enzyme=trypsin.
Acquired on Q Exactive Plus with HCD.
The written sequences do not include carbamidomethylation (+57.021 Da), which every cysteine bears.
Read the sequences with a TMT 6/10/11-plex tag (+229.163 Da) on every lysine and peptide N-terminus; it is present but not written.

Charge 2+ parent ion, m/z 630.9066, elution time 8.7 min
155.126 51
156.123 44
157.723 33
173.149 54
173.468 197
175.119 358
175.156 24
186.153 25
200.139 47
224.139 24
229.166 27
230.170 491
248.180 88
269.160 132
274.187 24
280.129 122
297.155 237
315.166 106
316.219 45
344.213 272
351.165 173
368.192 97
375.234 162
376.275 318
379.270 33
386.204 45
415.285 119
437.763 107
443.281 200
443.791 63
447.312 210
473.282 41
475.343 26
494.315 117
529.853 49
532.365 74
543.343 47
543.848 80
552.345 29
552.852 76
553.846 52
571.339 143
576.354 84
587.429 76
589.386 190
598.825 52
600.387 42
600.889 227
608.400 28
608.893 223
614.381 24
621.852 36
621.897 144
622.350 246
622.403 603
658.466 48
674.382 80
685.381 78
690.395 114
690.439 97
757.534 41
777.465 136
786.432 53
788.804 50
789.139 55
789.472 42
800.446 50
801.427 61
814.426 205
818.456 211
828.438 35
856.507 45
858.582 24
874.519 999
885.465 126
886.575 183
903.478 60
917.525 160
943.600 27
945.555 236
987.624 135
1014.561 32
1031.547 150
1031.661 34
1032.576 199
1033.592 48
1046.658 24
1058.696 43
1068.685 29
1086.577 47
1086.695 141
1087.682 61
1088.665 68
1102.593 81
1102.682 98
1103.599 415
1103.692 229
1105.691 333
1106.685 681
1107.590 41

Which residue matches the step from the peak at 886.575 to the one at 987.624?
Observed difference: 101.049. Matching residue: threonine (T). Residue mass: 101.048.

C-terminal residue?
Arginine, written R.

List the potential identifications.
  KAVETVR (confidence 99%)

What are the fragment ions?
175.119 [y1] | 274.187 [y2] | 375.234 [y3] | 674.382 [y6] | 587.429 [b1] | 658.466 [b2] | 757.534 [b3] | 886.575 [b4] | 443.791 [b4(2+)] | 987.624 [b5] | 494.315 [b5(2+)] | 1086.695 [b6] | 543.848 [b6(2+)] | 1068.685 [b6-18] | 858.582 [a4] | 1058.696 [a6] | 621.897 [precursor-18(2+)] | 230.170 [cleaved tag]

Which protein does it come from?
dihydroorotase (CTHT_0063400, G0SED9, Chaetomium thermophilum), residues 184 to 190.